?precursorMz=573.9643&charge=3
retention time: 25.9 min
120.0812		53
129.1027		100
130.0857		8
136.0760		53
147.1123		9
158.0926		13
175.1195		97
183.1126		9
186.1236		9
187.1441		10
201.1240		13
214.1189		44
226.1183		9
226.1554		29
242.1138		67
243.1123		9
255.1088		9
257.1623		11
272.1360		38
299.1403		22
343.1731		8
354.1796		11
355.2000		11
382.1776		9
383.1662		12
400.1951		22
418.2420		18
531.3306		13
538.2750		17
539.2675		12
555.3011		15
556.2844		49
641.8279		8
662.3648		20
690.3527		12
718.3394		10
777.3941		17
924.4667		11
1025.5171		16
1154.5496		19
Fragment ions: 120.0812 (immonium F); 158.0926 (y1-NH3); 175.1195 (y1); 214.1189 (a2); 226.1554 (internal-PK); 242.1138 (b2); 257.1623 (y4-H2O(2+)); 272.1360 (y2-H2O); 355.2000 (internal-PKE); 418.2420 (y3); 531.3306 (y4); 641.8279 (y10(2+)); 662.3648 (y5); 690.3527 (y11(2+)); 718.3394 (internal-PKETFD); 777.3941 (y6); 924.4667 (y7); 1025.5171 (y8); 1154.5496 (y9)
Ranking:
1. [Formyl]-NVVPKETFDMIKDR - 0.85
2. another sequence or form - 0.15
PTMs: formylation on the N-terminus
Chemical formula: C75H122N20O24S
Taxon: Nitrospira moscoviensis
Neutral mass: 1718.871 Da
Stretches of unproven order: N1-V2, K12-D13

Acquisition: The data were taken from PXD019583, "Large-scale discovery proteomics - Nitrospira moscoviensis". Sample: Nitrospira moscoviensis. Sample conditions: strain: M-1; genome: NZ_CP011801.1; material: cells; medium: NOB mineral salts medium with nitrite; setting: membrane bioreactor, steady state; extract: membrane protein fraction (DDM solubilised). Proteins were digested with trypsin. Measured on Q Exactive.